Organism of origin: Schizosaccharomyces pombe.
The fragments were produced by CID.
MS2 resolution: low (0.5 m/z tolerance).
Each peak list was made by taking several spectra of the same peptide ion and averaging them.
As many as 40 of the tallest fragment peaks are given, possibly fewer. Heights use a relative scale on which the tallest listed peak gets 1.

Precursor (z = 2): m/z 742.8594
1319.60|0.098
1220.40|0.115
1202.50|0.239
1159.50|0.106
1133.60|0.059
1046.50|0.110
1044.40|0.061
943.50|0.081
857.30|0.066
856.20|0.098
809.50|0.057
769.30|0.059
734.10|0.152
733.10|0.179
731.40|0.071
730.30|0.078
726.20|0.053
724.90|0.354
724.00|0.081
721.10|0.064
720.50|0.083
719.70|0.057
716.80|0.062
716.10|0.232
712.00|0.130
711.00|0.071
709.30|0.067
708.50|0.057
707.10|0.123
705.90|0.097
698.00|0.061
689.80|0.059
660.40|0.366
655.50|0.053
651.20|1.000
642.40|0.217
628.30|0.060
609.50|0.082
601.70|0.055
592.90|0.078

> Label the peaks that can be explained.
y7 769.30
y8 +S 856.20
y9 +S 943.50
y10 +T 1044.40
y11 +D 1159.50
b10 1046.50
b11 +S 1133.60
b12 +S 1220.40
b13 +V 1319.60
b12-H2O 1202.50
y8 iso1 857.30

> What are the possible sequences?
{"LVLDTSSSNESSVF": "high"}

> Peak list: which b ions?
b10, b11, b12 and b13.

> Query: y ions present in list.
y7, y8, y9, y10 and y11.